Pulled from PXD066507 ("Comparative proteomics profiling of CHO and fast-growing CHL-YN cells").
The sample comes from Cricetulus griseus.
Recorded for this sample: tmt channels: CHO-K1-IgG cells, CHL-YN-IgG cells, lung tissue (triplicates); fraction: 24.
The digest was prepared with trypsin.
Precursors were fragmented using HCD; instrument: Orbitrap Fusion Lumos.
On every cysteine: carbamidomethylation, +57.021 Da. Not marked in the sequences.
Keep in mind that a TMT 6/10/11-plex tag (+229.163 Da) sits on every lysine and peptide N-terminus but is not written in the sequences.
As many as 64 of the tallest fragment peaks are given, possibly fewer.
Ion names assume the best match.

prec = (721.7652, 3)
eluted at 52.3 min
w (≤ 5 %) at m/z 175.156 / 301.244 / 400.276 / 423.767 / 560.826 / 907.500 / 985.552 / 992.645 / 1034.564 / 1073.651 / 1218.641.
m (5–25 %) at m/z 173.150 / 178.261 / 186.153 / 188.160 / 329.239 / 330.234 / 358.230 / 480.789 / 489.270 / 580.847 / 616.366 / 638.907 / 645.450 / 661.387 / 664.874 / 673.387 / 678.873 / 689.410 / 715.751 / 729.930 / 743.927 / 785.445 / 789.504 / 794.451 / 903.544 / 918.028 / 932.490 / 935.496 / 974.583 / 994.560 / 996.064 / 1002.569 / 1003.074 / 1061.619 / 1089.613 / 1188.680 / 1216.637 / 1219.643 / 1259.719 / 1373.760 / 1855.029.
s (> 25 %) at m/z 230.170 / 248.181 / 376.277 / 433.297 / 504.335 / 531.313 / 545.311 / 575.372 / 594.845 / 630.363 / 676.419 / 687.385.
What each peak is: 230.170 -> intact tag | 330.234 -> a1+ | 358.230 -> b1+ | 376.277 -> y1+ | 423.767 -> b3++ | 433.297 -> y2+ | 480.789 -> b4++ | 489.270 -> b2+ | 504.335 -> y3+ | 545.311 -> b5++ | 575.372 -> y4+ | 594.845 -> b6++ | 630.363 -> b7++ | 676.419 -> y5+ | 678.873 -> b8-NH3++ | 687.385 -> b8++ | 715.751 -> parent-NH3+++ | 743.927 -> b9++ | 785.445 -> b10-H2O++ | 789.504 -> y6+ | 794.451 -> b10++ | 903.544 -> y7+ | 974.583 -> y8+ | 1061.619 -> a5+ | 1073.651 -> y9+ | 1089.613 -> b5+ | 1188.680 -> b6+ | 1259.719 -> b7+ | 1373.760 -> b8+
Ranked matches:
1. QMKNEVANLTAAGK at M+1 (0.90)
Elemental formula: C85[13C]12H167N22[15N]3O27S
Calculated mass: 2161.2498 Da
Cleavages seen: 13 of 13
Precursor neutral mass: 2162.274 Da (M+1 peak)
Stretches of unproven order: none